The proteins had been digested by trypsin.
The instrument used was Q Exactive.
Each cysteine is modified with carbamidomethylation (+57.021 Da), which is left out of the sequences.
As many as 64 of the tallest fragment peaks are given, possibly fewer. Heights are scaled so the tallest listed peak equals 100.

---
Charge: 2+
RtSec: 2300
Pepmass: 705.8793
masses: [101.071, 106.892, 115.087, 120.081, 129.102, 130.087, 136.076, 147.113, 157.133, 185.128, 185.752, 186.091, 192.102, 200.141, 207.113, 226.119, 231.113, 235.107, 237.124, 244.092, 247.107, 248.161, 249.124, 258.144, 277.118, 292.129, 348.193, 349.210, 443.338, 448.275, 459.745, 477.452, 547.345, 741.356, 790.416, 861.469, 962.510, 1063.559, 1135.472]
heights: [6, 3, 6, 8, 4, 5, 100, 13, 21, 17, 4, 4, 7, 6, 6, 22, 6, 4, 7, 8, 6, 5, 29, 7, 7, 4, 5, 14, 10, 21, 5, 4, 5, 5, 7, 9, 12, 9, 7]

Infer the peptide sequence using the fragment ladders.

Since the precursor at m/z 705.8793 has charge 2+, its neutral mass is 1409.744 Da.

From the C-terminus, the y series, with water plus one proton (19.018) as its origin:
y1 147.113: +128.095 = K
y2 248.161: +101.048 = T
y3 349.210: +101.049 = T
y4 448.275: +99.065 = V
y5 547.345: +99.070 = V
y7 790.416: +243.071 = perhaps D + Q, or E + N (order unknown)
y8 861.469: +71.053 = A
y9 962.510: +101.041 = T
y10 1063.559: +101.049 = T
Mass difference, last y ion to MH+: 347.19 = unidentified residues

The b series goes from the N-terminus, and its starting value is a proton (1.007):
b2 185.128: +184.121 = perhaps A + L/I (order unknown)
b3 348.193: +163.065 = Y

Putting the steps together: [gap 184.121]YTTA[gap 243.071]VVTTK. This is not a full sequence.

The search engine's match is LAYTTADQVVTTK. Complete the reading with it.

184.121: LA, 184.121 by calculation
243.071: DQ, 243.086 by calculation
Calculated mass 1409.740 Da; observed 1409.744 Da.

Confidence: confident
Peak assignments: imm(Y) 136.076; a2 157.133; y4 448.275; b2 185.128; y3 349.210; y1 147.113; y9 962.510; y8 861.469; y10 1063.559; int DQ 244.092; y7 790.416; imm(Q) 101.071; int AY-CO 207.113; y2 248.161; y1-NH3 130.087; y5 547.345; b3 348.193; y1-H2O 129.102; int AY 235.107